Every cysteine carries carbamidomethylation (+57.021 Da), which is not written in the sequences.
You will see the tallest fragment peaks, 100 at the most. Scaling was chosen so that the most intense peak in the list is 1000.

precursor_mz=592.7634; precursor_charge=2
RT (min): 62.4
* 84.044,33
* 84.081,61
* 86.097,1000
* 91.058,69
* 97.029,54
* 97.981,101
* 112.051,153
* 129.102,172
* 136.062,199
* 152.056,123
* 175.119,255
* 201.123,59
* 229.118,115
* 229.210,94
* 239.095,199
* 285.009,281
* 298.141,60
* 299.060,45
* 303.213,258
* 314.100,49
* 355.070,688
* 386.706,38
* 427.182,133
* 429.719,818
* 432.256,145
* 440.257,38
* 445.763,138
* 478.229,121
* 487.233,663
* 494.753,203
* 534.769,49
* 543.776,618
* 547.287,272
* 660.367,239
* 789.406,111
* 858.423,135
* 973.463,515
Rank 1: IDS[Phospho]EIDEKR, probability 99%
Monoisotopic mass: 1183.5122 Da; Share of listed intensity explained: 66%; Bonds covered: 7 of 8; Protein's organism: Caenorhabditis elegans; Observed mass: 1183.512 Da; Stretches of unproven order: I1-D2
Peak assignments: 84.04: imm(E-18), 84.08: imm(K-17), 86.10: imm(L/I), 175.12: y1, 201.12: a2, 229.12: b2, 298.14: b3-98, 303.21: y2, 427.18: b4-98, 429.72: y7-98(2+), 432.26: y3, 487.23: y8-98(2+), 543.78: prec-98(2+), 547.29: y4, 660.37: y5, 789.41: y6, 858.42: y7-98, 973.46: y8-98

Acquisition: The origin of the sample is Caenorhabditis elegans. The sample: material: whole animals, neuronal proteins labelled by TurboID; genotype: pkc-1(nj3) loss of function; pan-neuronal TurboID; time: young adult; extract: streptavidin-enriched proteins, phosphopeptides. Digested with trypsin. Spectra from Q Exactive HF, fragmentation method HCD.